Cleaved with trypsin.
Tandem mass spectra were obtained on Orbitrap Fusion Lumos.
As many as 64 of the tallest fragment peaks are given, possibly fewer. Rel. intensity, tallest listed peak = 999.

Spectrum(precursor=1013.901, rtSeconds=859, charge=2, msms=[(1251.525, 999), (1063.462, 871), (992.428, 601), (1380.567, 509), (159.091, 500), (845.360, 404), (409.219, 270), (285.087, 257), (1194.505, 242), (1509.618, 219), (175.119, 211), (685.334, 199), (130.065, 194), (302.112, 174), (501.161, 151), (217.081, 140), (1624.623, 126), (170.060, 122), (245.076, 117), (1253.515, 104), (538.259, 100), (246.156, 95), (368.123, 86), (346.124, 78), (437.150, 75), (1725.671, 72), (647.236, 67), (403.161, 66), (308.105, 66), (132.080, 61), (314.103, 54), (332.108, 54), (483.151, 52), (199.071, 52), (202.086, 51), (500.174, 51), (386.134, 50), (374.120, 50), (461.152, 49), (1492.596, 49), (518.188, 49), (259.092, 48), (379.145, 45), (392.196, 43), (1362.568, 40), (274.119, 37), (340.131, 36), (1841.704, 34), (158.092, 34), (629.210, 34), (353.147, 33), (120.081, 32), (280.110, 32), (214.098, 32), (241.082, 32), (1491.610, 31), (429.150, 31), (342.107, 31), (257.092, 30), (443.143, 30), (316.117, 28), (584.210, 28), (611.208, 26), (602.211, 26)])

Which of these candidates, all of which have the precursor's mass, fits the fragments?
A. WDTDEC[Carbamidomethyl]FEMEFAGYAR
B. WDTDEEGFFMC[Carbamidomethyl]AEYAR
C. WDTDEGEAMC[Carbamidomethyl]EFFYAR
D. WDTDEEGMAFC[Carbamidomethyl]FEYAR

D fits best. Matched b and y fragment ions: 11 for A, 14 for B, 13 for C and 18 for D.

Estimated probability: 0.99
Annotated peaks: F immonium at 120.081; y1-NH3 at 158.092; W immonium at 159.091; y1 at 175.119; int DT-H2O at 199.071; int DT at 217.081; int EE-H2O at 241.082; int DE at 245.076; y2 at 246.156; int EE at 259.092; a2 at 274.119; int FC[Carbamidomethyl]-CO at 280.110; b2 at 302.112; int FC[Carbamidomethyl] at 308.105; int DTD at 332.108; int TDE at 346.124; int DEE at 374.120; int AFC[Carbamidomethyl] at 379.145; y3-NH3 at 392.196; b3 at 403.161; y3 at 409.219; int C[Carbamidomethyl]FE at 437.150; int DTDE at 461.152; b4-H2O at 500.174; b4 at 518.188; y4 at 538.259; b5-H2O at 629.210; b5 at 647.236; y5 at 685.334; y6 at 845.360; y7 at 992.428; y8 at 1063.462; y9 at 1194.505; y10 at 1251.525; y11-H2O at 1362.568; y11 at 1380.567; y12-H2O at 1491.610; y12-NH3 at 1492.596; y12 at 1509.618; y13 at 1624.623; y14 at 1725.671